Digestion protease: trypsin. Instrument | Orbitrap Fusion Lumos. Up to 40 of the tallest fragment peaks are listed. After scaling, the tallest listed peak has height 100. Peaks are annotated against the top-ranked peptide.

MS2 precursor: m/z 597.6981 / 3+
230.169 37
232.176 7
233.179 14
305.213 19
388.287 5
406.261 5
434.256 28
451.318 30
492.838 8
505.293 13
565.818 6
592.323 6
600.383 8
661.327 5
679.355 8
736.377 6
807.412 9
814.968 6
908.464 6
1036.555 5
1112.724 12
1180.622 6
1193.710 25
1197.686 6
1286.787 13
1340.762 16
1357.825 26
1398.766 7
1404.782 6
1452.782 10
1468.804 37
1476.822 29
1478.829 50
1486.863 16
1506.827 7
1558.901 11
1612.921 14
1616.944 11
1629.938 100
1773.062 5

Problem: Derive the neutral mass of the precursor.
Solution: Neutral mass = 3 × (m/z − 1.00728) = 1790.072 Da.

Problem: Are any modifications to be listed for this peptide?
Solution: Yes, the following: a TMTpro tag on the N-terminus, a TMTpro tag on K8 and a TMTpro tag on K9.

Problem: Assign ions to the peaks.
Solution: 451.318 (y1 +K[TMTpro]) | 492.838 (y3++ +TK[TMTpro]) | 1112.724 (y5 +GA) | 600.383 (y6++ +S) | 1286.787 (y7 +S) | 1357.825 (y8 +A) | 434.256 (b1 +[TMTpro]-E) | 505.293 (b2 +A) | 592.323 (b3 +S) | 679.355 (b4 +S) | 736.377 (b5 +G) | 807.412 (b6 +A) | 908.464 (b7 +T) | 1340.762 (b8 +K[TMTpro]) | 406.261 (a1) | 305.213 (intact tag)

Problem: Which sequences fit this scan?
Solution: [TMTpro]-EASSGATK[TMTpro]K[TMTpro]
How sure: secure, 99%

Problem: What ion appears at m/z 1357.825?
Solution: The annotation at m/z 1357.825 is y8, which stands for the last 8 residues (ASSGATKK), charge 1+.